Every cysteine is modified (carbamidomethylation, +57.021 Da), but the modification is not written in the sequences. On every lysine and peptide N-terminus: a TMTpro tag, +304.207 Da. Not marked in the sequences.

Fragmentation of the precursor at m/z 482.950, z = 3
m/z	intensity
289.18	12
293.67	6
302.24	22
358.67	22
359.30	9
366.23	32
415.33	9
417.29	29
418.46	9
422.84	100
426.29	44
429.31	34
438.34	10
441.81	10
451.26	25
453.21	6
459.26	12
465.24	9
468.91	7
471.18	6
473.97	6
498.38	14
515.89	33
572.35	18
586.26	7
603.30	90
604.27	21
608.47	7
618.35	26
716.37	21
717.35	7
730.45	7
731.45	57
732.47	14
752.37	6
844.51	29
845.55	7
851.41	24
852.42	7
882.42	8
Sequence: LAEIIWQNR (99%)
Elemental formula: C60[13C]7H108N16[15N]2O17 | Calculated mass: 1445.8315 Da | Stretches of unproven order: L1-E3, N8-R9
Assignments: y(2) at 289.18, y(4)²⁺ at 302.24, y(5)²⁺ at 358.67, b(4)²⁺ at 366.23, y(6)²⁺ at 415.33, y(3) at 417.29, y(3)+i at 418.46, b(5)²⁺ at 422.84, b(6)²⁺ at 515.89, y(4)-NH3 at 586.26, y(4) at 603.30, y(4)+i at 604.27, b(3) at 618.35, y(5) at 716.37, y(5)+i at 717.35, b(4) at 731.45, b(4)+i at 732.47, b(5) at 844.51, b(5)+i at 845.55

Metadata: This one is from Homo sapiens. Enzyme: trypsin. Acquisition details: instrument Orbitrap Eclipse, fragmentation CID. The fragment scans are low resolution (about ±0.5 m/z).